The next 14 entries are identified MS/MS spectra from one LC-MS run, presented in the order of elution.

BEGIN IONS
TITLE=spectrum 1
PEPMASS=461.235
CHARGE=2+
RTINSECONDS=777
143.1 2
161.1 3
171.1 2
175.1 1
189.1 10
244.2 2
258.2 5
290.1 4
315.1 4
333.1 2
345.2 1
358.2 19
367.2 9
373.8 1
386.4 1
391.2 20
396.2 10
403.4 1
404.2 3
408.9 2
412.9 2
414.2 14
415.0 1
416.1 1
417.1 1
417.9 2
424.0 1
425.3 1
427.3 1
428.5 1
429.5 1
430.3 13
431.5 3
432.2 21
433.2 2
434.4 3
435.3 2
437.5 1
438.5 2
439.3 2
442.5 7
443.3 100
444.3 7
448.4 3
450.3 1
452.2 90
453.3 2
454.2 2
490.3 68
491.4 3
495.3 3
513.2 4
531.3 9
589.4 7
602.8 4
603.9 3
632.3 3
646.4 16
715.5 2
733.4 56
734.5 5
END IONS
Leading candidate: STSGVVTDR
Confidence: very high
Lower-ranked matches: none found
Calculated mass: 920.4563 Da; Explained intensity: 66%; Order not fixed by the main ion series: D8-R9
Fragment matches: 290.1: y2, 391.2: y3, 490.3: y4, 589.4: y5, 646.4: y6, 733.4: y7, 367.2: y7²⁺, 417.9: y8²⁺, 189.1: b2, 432.2: b5, 531.3: b6, 632.3: b7, 715.5: y7-H2O, 358.2: y7-H2O²⁺, 258.2: b3-H2O, 315.1: b4-H2O, 414.2: b5-H2O, 513.2: b6-H2O, 161.1: a2, 404.2: a5, 452.2: precursor-H2O²⁺, 415.0: b5-H2O M+1, 433.2: b5 M+1, 491.4: y4 M+1, 734.5: y7 M+1

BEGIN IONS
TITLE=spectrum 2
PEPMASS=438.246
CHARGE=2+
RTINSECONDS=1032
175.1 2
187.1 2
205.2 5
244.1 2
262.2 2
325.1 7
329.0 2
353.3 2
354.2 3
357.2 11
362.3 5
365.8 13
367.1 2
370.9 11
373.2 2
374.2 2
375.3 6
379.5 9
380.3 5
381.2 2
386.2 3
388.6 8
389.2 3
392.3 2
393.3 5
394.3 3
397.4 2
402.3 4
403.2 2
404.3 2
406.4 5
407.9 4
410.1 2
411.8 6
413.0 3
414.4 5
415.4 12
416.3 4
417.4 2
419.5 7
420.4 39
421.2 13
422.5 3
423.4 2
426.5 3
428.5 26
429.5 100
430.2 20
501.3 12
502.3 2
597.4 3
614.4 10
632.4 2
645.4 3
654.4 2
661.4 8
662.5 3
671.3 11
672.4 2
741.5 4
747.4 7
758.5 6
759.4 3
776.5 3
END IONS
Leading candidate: KKEDIGSV
Confidence: very high
Lower-ranked matches: none found
Calculated mass: 874.4760 Da; Explained intensity: 43%; Organism: Haloferax volcanii; Order not fixed by the main ion series: K2-E3
Fragment matches: 205.2: y2, 262.2: y3, 375.3: y4, 747.4: y7, 386.2: b3, 501.3: b4, 614.4: b5, 671.3: b6, 758.5: b7, 187.1: y2-H2O, 244.1: y3-H2O, 357.2: y4-H2O, 597.4: b5-NH3, 654.4: b6-NH3, 370.9: b7-H2O²⁺, 429.5: precursor-H2O²⁺, 502.3: b4 M+1, 672.4: b6 M+1, 759.4: b7 M+1

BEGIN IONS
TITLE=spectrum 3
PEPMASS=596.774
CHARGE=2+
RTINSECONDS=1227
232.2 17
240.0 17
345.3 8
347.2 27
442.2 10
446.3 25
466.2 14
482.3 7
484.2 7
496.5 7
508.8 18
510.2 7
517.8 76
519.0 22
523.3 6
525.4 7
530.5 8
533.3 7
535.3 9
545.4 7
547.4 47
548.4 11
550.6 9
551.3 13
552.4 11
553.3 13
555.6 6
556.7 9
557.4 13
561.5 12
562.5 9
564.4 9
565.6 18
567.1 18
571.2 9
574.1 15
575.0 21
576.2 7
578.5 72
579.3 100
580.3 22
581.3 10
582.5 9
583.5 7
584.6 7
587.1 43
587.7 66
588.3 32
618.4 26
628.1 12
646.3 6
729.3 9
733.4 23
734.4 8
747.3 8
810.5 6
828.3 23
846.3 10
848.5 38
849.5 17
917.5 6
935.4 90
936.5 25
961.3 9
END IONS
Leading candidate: GTVSDDATVDGR
Confidence: very high
Lower-ranked matches: none found
Calculated mass: 1191.5368 Da; Explained intensity: 47%; Organism: Haloferax volcanii; Order not fixed by the main ion series: G1-T2, G11-R12
Fragment matches: 232.2: y2, 347.2: y3, 446.3: y4, 547.4: y5, 618.4: y6, 733.4: y7, 848.5: y8, 935.4: y9, 517.8: y10²⁺, 345.3: b4, 646.3: b7, 747.3: b8, 846.3: b9, 961.3: b10, 917.5: y9-H2O, 442.2: b5-H2O, 729.3: b8-H2O, 828.3: b9-H2O, 587.7: precursor-H2O²⁺, 548.4: y5 M+1, 734.4: y7 M+1, 849.5: y8 M+1, 936.5: y9 M+1

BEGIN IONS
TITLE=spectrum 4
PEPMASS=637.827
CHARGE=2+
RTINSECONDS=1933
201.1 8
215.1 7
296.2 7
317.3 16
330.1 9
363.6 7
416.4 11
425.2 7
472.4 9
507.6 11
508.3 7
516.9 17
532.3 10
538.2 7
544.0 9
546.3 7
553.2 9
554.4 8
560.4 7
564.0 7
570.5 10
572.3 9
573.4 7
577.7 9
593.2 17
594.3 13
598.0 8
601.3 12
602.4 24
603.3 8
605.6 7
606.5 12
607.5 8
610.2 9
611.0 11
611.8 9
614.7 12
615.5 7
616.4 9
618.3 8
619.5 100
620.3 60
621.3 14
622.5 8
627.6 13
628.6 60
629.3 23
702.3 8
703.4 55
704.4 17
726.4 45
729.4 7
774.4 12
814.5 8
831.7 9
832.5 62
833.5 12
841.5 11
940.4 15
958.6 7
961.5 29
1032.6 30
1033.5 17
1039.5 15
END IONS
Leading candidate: EIAEETDAVVAK
Confidence: very high
Lower-ranked matches: none found
Calculated mass: 1273.6402 Da; Explained intensity: 43%; Organism: Haloferax volcanii; Order not fixed by the main ion series: E1-I2, D7-A8, V10-K12
Fragment matches: 317.3: y3, 416.4: y4, 602.4: y6, 703.4: y7, 832.5: y8, 961.5: y9, 1032.6: y10, 516.9: y10²⁺, 572.3: b5, 958.6: b9, 201.1: y2-NH3, 814.5: y8-H2O, 296.2: b3-H2O, 425.2: b4-H2O, 940.4: b9-H2O, 1039.5: b10-H2O, 215.1: a2, 628.6: precursor-H2O²⁺, 603.3: y6 M+1, 704.4: y7 M+1, 833.5: y8 M+1, 1033.5: y10 M+1

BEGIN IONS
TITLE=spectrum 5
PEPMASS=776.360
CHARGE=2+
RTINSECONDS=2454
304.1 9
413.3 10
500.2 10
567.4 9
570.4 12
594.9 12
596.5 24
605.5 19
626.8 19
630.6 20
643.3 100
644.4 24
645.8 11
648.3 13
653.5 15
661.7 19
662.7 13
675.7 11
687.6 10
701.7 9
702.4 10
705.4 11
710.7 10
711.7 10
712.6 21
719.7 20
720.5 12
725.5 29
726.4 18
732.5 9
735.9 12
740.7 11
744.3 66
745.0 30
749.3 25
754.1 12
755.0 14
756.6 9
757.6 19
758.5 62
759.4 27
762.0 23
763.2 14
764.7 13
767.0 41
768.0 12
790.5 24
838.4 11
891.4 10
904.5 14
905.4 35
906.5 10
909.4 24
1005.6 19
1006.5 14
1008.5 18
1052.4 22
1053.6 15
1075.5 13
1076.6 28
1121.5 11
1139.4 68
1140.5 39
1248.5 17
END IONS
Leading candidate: LGEISM(ox)DM(ox)PELER
Confidence: high
Lower-ranked matches: none found
Calculated mass: 1550.6956 Da; Explained intensity: 42%; Organism: Haloferax volcanii; Order not fixed by the main ion series: L1-E3, P9-L11, E12-R13
Fragment matches: 304.1: y2, 643.3: y5, 790.5: y6, 905.4: y7, 1052.4: y8, 1139.4: y9, 570.4: y9²⁺, 626.8: y10²⁺, 413.3: b4, 500.2: b5, 909.4: b8, 1248.5: b11, 1121.5: y9-H2O, 744.3: b7-H2O, 891.4: b8-H2O, 767.0: precursor-H2O²⁺, 644.4: y5 M+1, 906.5: y7 M+1, 1140.5: y9 M+1

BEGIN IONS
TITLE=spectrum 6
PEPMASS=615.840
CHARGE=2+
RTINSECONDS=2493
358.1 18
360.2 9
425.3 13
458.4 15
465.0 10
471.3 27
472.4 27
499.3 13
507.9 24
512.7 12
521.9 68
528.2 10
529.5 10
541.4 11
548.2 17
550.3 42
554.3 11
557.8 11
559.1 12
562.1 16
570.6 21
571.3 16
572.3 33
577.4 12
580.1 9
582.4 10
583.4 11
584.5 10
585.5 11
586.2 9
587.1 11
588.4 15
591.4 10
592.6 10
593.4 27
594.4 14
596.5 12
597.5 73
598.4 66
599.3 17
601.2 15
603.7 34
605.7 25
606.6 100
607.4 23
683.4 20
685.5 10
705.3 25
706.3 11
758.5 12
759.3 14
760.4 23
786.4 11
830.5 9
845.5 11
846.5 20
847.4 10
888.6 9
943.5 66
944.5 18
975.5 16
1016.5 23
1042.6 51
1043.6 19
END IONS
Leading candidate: LTGAKPDPYVGL
Confidence: very high
Lower-ranked matches: none found
Calculated mass: 1229.6656 Da; Explained intensity: 33%; Organism: Haloferax volcanii; Order not fixed by the main ion series: L1-T2, G3-A4, P6-D7, P8-Y9, G11-L12
Fragment matches: 548.2: y5, 760.4: y7, 888.6: y8, 1016.5: y10, 471.3: b5, 683.4: b7, 943.5: b9, 1042.6: b10, 521.9: b10²⁺, 606.6: precursor-H2O²⁺, 944.5: b9 M+1, 1043.6: b10 M+1

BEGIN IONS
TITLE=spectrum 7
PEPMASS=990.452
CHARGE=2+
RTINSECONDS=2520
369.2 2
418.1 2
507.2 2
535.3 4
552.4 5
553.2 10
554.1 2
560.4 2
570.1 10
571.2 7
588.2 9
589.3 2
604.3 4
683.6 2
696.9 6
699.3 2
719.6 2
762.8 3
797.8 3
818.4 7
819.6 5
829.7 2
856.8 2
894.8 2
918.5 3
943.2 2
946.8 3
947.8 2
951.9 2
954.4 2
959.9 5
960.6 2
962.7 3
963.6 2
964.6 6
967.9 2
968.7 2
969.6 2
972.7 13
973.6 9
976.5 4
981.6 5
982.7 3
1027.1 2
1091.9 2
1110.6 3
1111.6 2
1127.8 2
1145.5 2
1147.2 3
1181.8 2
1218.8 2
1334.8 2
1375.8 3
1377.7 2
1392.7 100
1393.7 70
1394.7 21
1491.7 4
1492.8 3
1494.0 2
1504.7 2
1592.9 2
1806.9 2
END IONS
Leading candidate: NGDTTVPNAEYTLQEGDR
Confidence: very high
Lower-ranked matches: none found
Calculated mass: 1978.8868 Da; Explained intensity: 58%; Order not fixed by the main ion series: N1-T4, P7-A9, E10-Y11, T12-L13, E15-R18
Fragment matches: 604.3: y5, 818.4: y7, 1110.6: y9, 1392.7: y12, 696.9: y12²⁺, 1491.7: y13, 1592.9: y14, 588.2: b6, 1504.7: b14, 964.6: y8-NH3, 1375.8: y12-NH3, 570.1: b6-H2O, 1145.5: b11-NH3, 589.3: b6 M+1, 1393.7: y12 M+1, 1492.8: y13 M+1

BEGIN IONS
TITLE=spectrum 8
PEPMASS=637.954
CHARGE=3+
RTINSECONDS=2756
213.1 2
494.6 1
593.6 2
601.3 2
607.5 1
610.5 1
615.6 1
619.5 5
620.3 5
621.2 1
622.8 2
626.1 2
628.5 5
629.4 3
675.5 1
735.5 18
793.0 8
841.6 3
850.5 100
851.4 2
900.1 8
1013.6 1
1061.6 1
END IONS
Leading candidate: IVDDPGEVAASMADNDHR
Confidence: high
Lower-ranked matches: none found
Calculated mass: 1910.8429 Da; Explained intensity: 76%; Order not fixed by the main ion series: P5-R18
Fragment matches: 735.5: y14²⁺, 793.0: y15²⁺, 850.5: y16²⁺, 900.1: y17²⁺

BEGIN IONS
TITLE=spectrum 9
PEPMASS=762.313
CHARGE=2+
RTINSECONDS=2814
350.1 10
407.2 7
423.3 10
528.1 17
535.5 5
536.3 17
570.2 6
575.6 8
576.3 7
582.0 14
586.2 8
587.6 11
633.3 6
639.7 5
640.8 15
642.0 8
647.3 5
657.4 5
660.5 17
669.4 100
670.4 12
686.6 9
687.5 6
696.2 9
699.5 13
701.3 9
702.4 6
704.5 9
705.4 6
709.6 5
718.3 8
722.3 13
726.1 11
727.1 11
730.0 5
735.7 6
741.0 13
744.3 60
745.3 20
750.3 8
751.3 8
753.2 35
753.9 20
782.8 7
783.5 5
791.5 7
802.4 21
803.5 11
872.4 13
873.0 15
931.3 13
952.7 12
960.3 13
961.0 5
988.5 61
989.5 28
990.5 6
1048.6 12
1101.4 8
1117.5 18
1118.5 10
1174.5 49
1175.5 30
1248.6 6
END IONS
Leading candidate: DAYGEGETDYFEK
Confidence: very high
Lower-ranked matches: none found
Calculated mass: 1522.6100 Da; Explained intensity: 50%; Organism: Haloferax volcanii; Order not fixed by the main ion series: D1-A2, E12-K13
Fragment matches: 423.3: y3, 586.2: y4, 701.3: y5, 802.4: y6, 931.3: y7, 988.5: y8, 1117.5: y9, 1174.5: y10, 669.4: y11²⁺, 350.1: b3, 407.2: b4, 536.3: b5, 722.3: b7, 1101.4: b10, 1248.6: b11, 753.2: precursor-H2O²⁺, 803.5: y6 M+1, 989.5: y8 M+1, 1118.5: y9 M+1, 1175.5: y10 M+1

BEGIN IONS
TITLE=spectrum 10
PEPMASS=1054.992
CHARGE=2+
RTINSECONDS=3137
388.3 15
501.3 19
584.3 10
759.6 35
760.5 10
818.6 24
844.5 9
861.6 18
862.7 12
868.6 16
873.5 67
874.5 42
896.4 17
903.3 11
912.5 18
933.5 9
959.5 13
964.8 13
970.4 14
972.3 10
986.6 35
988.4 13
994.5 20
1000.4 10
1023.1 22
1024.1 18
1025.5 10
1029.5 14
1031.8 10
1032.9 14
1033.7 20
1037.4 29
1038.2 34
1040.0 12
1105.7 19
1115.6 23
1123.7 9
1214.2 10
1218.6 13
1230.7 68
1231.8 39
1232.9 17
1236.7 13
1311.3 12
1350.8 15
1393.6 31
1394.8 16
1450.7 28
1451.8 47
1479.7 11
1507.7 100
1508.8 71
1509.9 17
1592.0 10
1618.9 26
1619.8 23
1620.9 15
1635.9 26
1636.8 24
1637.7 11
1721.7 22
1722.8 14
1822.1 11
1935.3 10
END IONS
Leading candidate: TGESVQGGYDEINEEIVNR
Confidence: very high
Lower-ranked matches: none found
Calculated mass: 2107.9658 Da; Explained intensity: 62%; Organism: Haloferax volcanii; Order not fixed by the main ion series: T1-E3, S4-V5, V17-R19
Fragment matches: 388.3: y3, 501.3: y4, 759.6: y6, 873.5: y7, 986.6: y8, 1115.6: y9, 1230.7: y10, 1393.6: y11, 1450.7: y12, 1507.7: y13, 1635.9: y14, 818.6: y14²⁺, 1822.1: y16, 994.5: b10, 1123.7: b11, 1236.7: b12, 1350.8: b13, 1479.7: b14, 1721.7: b16, 1618.9: y14-NH3, 584.3: b6-H2O, 1218.6: b12-H2O, 760.5: y6 M+1, 874.5: y7 M+1, 1231.8: y10 M+1, 1394.8: y11 M+1, 1508.8: y13 M+1, 1619.8: y14-NH3 M+1, 1636.8: y14 M+1, 1722.8: b16 M+1

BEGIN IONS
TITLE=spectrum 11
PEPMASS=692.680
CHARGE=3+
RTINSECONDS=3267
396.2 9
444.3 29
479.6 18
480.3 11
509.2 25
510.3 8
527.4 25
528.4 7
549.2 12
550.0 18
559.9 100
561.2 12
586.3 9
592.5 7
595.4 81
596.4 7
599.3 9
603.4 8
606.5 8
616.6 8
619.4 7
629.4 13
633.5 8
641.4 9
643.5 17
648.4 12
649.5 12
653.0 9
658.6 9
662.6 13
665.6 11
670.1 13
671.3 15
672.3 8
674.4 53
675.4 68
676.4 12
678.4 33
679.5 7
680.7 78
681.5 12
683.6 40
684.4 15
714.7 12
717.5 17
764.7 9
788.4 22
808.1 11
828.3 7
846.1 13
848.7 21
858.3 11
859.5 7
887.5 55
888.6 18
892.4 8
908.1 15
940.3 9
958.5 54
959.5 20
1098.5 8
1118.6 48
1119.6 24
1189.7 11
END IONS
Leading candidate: FQQLAEAVAPEDVESVTSR
Confidence: high
Lower-ranked matches: none found
Calculated mass: 2075.0171 Da; Explained intensity: 50%; Organism: Haloferax volcanii; Order not fixed by the main ion series: F1-E6, P10-E11, D12-V13, V16-T17, S18-R19
Fragment matches: 678.4: y6, 892.4: y8, 1118.6: y10, 559.9: y10²⁺, 1189.7: y11, 595.4: y11²⁺, 680.7: y13²⁺, 717.5: b6, 788.4: b7, 887.5: b8, 958.5: b9, 764.7: b14²⁺, 808.1: b15²⁺, 908.1: b17²⁺, 641.4: b12-H2O²⁺, 444.3: y4-H2O or b8²⁺, 679.5: y6 M+1, 888.6: b8 M+1, 959.5: b9 M+1, 1119.6: y10 M+1

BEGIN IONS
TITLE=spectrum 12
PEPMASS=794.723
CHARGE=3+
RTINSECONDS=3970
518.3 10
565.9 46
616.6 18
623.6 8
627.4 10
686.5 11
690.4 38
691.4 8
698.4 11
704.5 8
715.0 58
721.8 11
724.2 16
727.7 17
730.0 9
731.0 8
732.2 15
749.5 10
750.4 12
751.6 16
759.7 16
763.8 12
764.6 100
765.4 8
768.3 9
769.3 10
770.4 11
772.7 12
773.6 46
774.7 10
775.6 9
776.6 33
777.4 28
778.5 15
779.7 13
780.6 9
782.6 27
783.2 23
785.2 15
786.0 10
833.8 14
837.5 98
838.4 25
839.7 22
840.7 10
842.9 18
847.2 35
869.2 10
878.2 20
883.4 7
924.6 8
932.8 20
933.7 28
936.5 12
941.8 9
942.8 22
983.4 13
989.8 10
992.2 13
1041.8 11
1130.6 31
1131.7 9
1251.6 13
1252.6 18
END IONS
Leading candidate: AAAGDLDLPHDAVVTVFPDSSER
Confidence: high
Lower-ranked matches: none found
Calculated mass: 2381.1499 Da; Explained intensity: 37%; Order not fixed by the main ion series: A1-L6, D7-T15, P18-R23
Fragment matches: 690.4: y6, 837.5: y7, 936.5: y8, 942.8: y17²⁺, 724.2: b15²⁺, 773.6: b16²⁺, 847.2: b17²⁺, 715.0: b15-H2O²⁺, 764.6: b16-H2O²⁺, 691.4: y6 M+1, 838.4: y7 M+1

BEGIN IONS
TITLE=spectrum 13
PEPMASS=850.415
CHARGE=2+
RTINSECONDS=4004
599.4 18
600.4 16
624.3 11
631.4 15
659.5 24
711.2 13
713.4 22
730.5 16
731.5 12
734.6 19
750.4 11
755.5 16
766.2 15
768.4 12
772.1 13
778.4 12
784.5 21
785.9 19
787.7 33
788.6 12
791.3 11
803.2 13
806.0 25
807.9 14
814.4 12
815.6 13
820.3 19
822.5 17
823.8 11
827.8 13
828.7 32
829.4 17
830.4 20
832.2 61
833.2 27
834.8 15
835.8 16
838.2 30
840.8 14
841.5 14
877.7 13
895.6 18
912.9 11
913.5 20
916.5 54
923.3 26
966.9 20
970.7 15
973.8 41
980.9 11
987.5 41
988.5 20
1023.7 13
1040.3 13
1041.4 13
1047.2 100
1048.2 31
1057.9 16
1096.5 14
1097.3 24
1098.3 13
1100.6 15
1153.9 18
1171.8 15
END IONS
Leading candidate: GGDLADALAEGANGLAER
Confidence: high
Lower-ranked matches: none found
Calculated mass: 1698.8173 Da; Explained intensity: 25%; Organism: Haloferax volcanii; Order not fixed by the main ion series: G1-D6, N13-R18
Fragment matches: 659.5: y6, 730.5: y7, 787.7: y8, 916.5: y9, 987.5: y10, 1100.6: y11, 1171.8: y12, 713.4: b8, 784.5: b9, 913.5: b10, 895.6: b10-H2O, 841.5: precursor-H2O²⁺, 788.6: y8 M+1, 988.5: y10 M+1

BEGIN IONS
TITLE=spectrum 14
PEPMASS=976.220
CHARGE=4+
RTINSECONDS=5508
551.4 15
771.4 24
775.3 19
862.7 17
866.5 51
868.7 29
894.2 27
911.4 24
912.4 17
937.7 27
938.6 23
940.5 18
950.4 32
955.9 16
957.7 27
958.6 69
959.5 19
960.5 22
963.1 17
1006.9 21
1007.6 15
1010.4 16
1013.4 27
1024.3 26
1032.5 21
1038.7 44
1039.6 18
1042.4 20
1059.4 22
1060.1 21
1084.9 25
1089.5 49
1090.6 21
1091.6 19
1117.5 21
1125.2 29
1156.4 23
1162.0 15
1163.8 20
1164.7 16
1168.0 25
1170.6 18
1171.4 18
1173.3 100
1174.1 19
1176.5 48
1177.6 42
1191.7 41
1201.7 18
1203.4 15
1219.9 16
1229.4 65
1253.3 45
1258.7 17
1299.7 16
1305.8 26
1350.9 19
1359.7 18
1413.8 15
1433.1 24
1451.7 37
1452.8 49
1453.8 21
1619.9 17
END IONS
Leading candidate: LYVNINEDEHGEPFELFANIGNSGGFTASFTEALAK
Confidence: high
Lower-ranked matches: none found
Calculated mass: 3900.8483 Da; Explained intensity: 27%; Order not fixed by the main ion series: L1-V3, N4-E12, P13-E15, A18-I20, G24-F26, S29-K36
Fragment matches: 866.5: y8, 937.7: y9, 1038.7: y10, 1299.7: y13, 1176.5: y33³⁺, 1413.8: b12, 894.2: b15²⁺, 950.4: b16²⁺, 1024.3: b17²⁺, 1173.3: b20²⁺, 1201.7: b21²⁺, 1258.7: b22²⁺, 1433.1: b26²⁺, 1039.6: y10 M+1

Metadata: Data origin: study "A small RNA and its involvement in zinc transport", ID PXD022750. Origin (species): Haloferax volcanii. Enzyme used for proteolysis: trypsin. How were the spectra acquired? On LTQ Orbitrap Velos, using CID. Fragment m/z values are accurate only to about 0.5.